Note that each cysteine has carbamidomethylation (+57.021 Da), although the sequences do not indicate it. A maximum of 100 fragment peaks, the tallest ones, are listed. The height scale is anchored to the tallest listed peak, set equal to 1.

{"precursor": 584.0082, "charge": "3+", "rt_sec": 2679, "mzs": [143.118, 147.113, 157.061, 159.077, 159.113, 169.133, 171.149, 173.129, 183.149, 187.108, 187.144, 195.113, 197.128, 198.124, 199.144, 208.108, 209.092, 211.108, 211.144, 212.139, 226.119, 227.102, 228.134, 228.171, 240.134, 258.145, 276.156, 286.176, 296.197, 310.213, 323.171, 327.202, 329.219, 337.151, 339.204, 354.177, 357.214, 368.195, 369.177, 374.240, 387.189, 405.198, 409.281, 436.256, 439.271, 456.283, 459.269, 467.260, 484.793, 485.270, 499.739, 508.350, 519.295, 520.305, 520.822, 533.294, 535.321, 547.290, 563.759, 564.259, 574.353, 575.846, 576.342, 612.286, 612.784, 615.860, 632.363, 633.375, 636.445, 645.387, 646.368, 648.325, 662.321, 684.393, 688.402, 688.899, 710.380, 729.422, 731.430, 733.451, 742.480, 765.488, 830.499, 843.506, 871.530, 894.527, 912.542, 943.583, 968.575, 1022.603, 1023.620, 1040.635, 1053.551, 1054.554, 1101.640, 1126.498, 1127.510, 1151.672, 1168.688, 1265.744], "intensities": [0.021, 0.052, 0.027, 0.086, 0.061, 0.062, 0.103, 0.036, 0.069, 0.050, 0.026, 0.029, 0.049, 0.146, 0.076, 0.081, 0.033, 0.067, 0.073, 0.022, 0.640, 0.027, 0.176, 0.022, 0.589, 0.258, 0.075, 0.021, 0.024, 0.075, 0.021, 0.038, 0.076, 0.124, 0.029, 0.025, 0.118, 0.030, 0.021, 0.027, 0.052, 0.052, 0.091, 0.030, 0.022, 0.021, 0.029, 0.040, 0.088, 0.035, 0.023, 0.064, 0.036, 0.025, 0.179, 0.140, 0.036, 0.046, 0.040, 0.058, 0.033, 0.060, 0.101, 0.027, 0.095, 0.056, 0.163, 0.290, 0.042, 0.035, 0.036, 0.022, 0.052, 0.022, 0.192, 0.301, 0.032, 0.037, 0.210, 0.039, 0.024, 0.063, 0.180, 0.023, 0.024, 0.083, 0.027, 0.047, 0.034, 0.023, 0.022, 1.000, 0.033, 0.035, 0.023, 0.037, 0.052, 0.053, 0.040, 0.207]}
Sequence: ASVVQPQPLVVVKEEK
Certainty: 99%
Theoretical neutral mass: 1749.0036 Da | Organism: Homo sapiens | Measured neutral mass: 1749.003 Da | Cleavage: one end was not made by the enzyme
Peak labels: y9 = 1040.635; internal QP = 226.119; b3-H2O = 240.134; y12-NH3++ = 688.899; y11++ = 633.375; b3 = 258.145; y6 = 731.430; y11 = 1265.744; y12-H2O++ = 688.402; y7 = 830.499; y9++ = 520.822; internal VQ = 228.134; y5 = 632.363; internal QP-CO = 198.124; y4 = 533.294; b4 = 357.214; internal VV-CO = 171.149; y10-NH3++ = 576.342; internal PLVV = 409.281; b2 = 159.077; a4 = 329.219; internal VV = 199.144; y2 = 276.156; internal PLV = 310.213; internal PL = 211.144; internal PL-CO = 183.149; internal PLVVV = 508.350; internal SV-CO = 159.113; y10-H2O++ = 575.846; y10-NH3 = 1151.672; y1 = 147.113; y3 = 405.198; y3-H2O = 387.189; internal SV = 187.108; y8 = 943.583; internal PLVVVK = 636.445; y10 = 1168.688; b5-H2O = 467.260; internal VVQ = 327.202; b14-NH3++ = 729.422; internal PQPLV = 535.321; b5 = 485.270; b7 = 710.380; internal PQPL = 436.256; b4-H2O = 339.204; internal QPQ = 354.177; b11-NH3 = 1101.640; internal VK = 228.171; internal PQP = 323.171; internal SVV = 286.176; internal VVKE = 456.283

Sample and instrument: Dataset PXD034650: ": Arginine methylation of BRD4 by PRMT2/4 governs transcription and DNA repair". The sample comes from Homo sapiens. Protein cleavage by trypsin. Instrument: Orbitrap Fusion Lumos (fragmentation by HCD).